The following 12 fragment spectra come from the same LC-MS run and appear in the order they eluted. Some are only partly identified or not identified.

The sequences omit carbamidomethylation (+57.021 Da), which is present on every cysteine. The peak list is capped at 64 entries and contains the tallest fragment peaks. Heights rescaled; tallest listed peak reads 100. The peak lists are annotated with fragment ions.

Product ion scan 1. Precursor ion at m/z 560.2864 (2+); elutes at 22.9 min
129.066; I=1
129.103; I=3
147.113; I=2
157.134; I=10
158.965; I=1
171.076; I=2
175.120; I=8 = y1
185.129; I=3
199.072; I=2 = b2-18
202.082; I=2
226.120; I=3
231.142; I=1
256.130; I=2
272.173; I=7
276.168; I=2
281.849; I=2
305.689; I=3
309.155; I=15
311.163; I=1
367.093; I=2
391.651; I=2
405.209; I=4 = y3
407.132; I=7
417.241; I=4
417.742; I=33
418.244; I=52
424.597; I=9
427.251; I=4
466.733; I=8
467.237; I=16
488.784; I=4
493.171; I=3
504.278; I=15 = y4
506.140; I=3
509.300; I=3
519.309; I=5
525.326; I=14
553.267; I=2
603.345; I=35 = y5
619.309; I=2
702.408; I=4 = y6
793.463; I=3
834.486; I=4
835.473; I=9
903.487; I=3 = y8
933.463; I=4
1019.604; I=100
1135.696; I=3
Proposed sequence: ESSNVVVTER
Certainty: 95%
Chemical formula: C45H78N14O19; Error: +1.3 ppm; Precursor neutral mass: 1118.558 Da

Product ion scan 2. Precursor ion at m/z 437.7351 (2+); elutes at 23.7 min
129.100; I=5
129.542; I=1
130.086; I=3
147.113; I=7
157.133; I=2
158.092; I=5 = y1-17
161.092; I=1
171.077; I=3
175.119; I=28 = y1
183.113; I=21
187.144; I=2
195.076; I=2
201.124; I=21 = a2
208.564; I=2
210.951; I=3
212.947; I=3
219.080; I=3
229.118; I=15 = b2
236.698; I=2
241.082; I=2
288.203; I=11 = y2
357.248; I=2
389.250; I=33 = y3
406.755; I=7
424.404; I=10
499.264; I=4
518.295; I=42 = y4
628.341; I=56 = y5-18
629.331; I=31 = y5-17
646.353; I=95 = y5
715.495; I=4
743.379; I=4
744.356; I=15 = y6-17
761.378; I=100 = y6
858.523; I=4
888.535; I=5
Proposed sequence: LDQETLR
Certainty: 99%
Chemical formula: C36H63N11O14; Error: +0.1 ppm; Precursor neutral mass: 873.456 Da

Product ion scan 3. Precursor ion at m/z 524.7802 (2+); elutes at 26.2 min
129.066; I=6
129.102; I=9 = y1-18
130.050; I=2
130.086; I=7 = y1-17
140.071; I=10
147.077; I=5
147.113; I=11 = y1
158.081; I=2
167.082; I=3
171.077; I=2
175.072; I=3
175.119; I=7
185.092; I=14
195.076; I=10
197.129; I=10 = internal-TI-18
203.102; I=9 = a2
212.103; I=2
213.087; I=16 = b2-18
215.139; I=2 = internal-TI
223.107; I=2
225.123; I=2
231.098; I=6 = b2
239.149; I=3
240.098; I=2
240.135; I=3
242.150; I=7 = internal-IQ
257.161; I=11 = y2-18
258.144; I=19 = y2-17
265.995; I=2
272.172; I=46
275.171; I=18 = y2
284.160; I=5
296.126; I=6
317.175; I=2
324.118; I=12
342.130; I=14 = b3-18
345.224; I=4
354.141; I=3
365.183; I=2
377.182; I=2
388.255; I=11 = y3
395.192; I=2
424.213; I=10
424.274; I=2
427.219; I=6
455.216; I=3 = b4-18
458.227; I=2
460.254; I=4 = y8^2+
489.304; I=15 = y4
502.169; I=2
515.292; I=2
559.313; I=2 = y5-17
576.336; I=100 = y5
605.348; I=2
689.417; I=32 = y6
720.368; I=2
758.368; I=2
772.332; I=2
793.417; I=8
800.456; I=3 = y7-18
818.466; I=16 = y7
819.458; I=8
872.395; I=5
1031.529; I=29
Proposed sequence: ETEISTIQK
Certainty: 99%
Chemical formula: C44H77N11O18; Error: +1.0 ppm; Precursor neutral mass: 1047.546 Da

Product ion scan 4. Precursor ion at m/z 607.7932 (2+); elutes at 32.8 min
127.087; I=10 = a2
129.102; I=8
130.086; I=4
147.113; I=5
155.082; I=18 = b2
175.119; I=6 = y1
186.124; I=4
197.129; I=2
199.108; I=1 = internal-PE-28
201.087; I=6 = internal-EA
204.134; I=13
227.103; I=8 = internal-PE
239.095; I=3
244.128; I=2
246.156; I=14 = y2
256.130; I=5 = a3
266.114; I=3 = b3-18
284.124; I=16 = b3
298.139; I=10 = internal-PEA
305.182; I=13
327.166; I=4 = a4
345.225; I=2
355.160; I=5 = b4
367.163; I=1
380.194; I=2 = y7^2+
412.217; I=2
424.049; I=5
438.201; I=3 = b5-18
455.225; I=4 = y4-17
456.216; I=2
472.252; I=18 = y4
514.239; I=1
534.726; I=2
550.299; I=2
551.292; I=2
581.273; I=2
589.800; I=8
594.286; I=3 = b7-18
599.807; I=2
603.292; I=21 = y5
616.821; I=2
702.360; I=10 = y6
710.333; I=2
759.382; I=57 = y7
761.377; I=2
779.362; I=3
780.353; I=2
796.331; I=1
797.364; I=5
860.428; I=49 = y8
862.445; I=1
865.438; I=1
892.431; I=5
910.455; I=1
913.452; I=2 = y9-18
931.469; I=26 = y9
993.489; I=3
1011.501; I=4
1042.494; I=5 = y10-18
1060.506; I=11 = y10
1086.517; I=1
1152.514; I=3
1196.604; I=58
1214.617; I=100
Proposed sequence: GPEATGVMPEAR
Certainty: 99%
Chemical formula: C50H83N15O18S; Error: -3.5 ppm; Precursor neutral mass: 1213.572 Da

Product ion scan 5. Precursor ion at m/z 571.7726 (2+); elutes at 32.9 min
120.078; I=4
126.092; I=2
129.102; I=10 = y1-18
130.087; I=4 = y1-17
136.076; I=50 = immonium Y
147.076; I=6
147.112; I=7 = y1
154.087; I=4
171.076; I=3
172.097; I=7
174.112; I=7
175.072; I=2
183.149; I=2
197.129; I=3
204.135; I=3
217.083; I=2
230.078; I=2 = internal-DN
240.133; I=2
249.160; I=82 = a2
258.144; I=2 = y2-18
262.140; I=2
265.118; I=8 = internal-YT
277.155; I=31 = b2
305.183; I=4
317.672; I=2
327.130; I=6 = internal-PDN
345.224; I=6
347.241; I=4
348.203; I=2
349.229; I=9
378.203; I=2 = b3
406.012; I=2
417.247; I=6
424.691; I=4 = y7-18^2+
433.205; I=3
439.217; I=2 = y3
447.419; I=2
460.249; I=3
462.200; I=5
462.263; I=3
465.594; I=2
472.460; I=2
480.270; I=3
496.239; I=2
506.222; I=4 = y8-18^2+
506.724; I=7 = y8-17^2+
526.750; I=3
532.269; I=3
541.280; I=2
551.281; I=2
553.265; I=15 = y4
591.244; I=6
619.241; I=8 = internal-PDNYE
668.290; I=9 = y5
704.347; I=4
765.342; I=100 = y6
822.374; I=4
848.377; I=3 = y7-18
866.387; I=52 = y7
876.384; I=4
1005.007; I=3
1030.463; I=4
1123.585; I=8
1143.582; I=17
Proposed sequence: LYTPDNYEK
Certainty: 99%
Chemical formula: C52H75N11O18; Error: +1.3 ppm; Precursor neutral mass: 1141.531 Da

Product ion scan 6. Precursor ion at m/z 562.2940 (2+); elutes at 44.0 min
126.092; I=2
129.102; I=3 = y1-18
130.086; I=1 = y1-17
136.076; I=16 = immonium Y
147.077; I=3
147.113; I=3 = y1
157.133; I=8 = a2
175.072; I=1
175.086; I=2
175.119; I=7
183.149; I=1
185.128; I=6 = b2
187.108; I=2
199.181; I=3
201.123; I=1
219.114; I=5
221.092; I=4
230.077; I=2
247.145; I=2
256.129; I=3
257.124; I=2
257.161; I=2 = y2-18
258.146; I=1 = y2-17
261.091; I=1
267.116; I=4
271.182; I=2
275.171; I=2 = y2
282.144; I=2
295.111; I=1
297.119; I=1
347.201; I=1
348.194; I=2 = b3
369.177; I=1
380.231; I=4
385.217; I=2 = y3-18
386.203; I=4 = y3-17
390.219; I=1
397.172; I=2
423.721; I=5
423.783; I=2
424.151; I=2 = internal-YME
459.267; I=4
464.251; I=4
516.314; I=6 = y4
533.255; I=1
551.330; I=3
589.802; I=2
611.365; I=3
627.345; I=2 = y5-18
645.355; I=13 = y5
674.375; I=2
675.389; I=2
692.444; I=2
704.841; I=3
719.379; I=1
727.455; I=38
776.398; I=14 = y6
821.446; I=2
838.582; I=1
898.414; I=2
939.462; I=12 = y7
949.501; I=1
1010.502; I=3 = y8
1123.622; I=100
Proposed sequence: LAYMELQQK
Certainty: 99%
Chemical formula: C50H82N12O15S; Error: -0.8 ppm; Precursor neutral mass: 1122.573 Da

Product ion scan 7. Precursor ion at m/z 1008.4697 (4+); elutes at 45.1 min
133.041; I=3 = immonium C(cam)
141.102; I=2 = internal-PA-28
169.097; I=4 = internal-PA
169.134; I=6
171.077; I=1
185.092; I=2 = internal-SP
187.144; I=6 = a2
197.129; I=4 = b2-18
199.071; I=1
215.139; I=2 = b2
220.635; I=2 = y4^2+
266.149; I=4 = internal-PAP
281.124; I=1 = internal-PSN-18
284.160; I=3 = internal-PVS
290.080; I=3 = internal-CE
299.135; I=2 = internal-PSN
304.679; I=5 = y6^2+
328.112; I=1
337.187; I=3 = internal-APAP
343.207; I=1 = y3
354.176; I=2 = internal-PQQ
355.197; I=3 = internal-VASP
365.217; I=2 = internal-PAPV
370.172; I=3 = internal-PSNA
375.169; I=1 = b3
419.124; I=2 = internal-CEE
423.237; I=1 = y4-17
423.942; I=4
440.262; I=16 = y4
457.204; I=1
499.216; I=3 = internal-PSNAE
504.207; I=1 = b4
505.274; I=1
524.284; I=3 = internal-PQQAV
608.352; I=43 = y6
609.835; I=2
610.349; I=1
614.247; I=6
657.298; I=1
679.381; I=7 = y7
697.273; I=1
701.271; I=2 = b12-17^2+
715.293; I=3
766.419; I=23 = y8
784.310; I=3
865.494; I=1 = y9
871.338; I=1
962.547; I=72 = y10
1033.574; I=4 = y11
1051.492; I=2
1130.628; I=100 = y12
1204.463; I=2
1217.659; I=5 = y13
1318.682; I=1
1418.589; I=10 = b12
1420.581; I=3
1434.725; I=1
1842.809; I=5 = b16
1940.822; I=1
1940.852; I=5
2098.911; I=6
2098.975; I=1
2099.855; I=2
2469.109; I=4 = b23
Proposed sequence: TLCEEEEEGQGRPQQAVASPSNAEDTSPAPVSAPAPPAR
Certainty: 90%
Chemical formula: C166H264N50O65S; Error: -2.8 ppm; Precursor neutral mass: 4029.850 Da

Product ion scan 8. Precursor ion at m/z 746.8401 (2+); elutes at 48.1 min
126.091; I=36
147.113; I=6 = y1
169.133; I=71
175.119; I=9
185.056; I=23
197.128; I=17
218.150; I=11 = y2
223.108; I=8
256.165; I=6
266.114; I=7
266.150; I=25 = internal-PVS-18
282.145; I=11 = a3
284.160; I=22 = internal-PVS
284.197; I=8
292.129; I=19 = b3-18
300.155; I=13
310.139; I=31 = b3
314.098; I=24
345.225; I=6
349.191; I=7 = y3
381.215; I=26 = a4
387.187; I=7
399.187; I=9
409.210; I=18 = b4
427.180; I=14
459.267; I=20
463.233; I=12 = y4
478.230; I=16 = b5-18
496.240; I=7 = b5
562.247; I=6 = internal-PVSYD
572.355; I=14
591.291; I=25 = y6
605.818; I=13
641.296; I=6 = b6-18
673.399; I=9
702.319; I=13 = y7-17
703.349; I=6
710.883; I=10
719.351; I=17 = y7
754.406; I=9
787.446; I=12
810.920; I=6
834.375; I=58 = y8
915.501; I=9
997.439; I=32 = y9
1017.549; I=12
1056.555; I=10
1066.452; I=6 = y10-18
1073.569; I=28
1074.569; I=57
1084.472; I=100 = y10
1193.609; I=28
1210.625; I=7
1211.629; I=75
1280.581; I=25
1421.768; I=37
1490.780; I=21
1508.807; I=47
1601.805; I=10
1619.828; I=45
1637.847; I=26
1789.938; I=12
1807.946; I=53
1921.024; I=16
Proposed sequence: (-17.03)-QTPVSYDQGANMAK
Certainty: 99%
Chemical formula: C63H97N17O23S; Error: -0.5 ppm; Precursor neutral mass: 1491.666 Da

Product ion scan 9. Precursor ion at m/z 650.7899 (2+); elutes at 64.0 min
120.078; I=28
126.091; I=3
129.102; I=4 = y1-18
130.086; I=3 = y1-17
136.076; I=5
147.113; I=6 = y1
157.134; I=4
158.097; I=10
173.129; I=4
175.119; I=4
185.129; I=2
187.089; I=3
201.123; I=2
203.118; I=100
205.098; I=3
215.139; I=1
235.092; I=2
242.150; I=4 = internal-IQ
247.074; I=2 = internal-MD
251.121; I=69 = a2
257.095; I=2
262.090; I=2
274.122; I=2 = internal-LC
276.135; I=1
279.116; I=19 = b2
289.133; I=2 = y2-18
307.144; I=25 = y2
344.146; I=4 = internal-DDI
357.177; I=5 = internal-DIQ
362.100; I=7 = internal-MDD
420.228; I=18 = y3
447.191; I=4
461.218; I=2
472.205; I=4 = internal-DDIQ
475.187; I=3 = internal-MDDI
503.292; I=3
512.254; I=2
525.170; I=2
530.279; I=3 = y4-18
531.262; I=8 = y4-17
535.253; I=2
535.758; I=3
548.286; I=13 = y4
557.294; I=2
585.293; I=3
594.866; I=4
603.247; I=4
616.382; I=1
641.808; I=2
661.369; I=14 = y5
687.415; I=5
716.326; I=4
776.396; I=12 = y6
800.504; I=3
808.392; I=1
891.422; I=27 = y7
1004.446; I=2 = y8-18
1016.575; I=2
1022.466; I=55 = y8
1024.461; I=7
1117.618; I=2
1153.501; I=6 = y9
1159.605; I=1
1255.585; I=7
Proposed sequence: FMMDDIQLCK
Certainty: 99%
Chemical formula: C55H89N13O17S3; Error: -0.7 ppm; Precursor neutral mass: 1299.565 Da

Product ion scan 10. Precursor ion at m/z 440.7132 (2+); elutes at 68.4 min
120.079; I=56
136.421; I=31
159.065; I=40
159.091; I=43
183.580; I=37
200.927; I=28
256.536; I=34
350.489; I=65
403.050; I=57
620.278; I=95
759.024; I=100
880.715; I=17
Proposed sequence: no reliable match
Precursor neutral mass: 879.412 Da

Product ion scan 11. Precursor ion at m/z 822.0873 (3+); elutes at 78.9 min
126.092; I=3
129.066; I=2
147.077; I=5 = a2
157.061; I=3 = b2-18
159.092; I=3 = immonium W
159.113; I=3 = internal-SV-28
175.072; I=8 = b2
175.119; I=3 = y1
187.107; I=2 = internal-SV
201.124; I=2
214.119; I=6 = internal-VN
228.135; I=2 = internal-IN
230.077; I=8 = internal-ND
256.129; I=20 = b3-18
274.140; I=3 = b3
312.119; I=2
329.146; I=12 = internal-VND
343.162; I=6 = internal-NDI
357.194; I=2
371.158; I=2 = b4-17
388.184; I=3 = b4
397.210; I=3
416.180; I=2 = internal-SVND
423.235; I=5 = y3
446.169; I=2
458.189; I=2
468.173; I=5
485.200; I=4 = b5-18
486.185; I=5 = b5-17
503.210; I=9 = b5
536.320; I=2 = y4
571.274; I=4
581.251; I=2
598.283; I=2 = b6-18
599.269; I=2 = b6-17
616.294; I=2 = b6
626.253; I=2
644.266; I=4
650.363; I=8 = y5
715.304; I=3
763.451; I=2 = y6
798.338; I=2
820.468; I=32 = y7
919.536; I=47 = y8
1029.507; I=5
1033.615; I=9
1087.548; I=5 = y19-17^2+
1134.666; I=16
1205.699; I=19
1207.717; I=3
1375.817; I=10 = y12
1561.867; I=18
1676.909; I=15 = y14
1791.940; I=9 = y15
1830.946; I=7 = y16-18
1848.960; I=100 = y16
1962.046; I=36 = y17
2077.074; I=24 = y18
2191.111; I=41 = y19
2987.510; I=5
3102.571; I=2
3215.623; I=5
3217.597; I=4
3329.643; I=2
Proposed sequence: SSVNDIGDDWKATRVGINIFTR
Certainty: 99%
Chemical formula: C107H170N32O35; Error: -4.3 ppm; Precursor neutral mass: 2463.240 Da

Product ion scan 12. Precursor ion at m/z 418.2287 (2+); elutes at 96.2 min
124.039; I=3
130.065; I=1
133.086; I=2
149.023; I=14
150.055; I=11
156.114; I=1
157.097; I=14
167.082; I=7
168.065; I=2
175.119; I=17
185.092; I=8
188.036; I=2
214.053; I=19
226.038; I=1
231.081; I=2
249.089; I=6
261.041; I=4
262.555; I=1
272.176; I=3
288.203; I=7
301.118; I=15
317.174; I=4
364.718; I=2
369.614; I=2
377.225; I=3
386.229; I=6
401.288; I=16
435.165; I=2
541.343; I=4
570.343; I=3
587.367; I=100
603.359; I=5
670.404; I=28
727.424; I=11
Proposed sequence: no confident match
Precursor neutral mass: 834.443 Da

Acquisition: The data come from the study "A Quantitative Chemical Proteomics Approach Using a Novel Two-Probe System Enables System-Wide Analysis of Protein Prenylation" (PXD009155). Species listed for the study: Homo sapiens and Mus musculus. Proteolysis: trypsin. The instrument in this experiment was Q Exactive.